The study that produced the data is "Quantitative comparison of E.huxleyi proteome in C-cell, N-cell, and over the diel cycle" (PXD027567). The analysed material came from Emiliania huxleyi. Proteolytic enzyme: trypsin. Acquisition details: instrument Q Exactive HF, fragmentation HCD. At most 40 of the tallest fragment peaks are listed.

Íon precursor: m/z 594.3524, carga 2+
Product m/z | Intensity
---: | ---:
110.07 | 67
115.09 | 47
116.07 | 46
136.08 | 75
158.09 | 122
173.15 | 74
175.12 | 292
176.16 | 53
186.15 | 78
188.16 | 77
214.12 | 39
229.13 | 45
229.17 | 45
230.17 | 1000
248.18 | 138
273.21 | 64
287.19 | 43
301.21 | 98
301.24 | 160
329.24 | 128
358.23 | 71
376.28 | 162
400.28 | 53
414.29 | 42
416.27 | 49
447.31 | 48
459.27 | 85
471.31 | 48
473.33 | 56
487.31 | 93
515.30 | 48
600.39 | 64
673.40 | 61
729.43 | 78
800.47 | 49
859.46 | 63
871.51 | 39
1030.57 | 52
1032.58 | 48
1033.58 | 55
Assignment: [+229.1629]-VSALEAAAAR
Probability correct: 0.99
Calculated mass: 1186.6873 Da | Precursor mass error: +2.5 ppm | Backbone bonds with an ion: 8 of 9 | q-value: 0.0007 | Protein match: 6-phosphogluconate dehydrogenase NADP-binding domain-containing protein (EHUX00137_LOCUS46070, A0A7S3TXJ8) | Protein's organism: Emiliania huxleyi | Observed mass: 1186.690 Da
Assignments: 230.17 cleaved tag; 175.12 y1; 301.24 a1; 329.24 b1; 158.09 y1-NH3; 487.31 b3; 459.27 y5; 729.43 b5; 600.39 b4; 859.46 y9; 416.27 b2; 800.47 b6; 229.13 y2-NH3; 214.12 int(AAA); 871.51 b7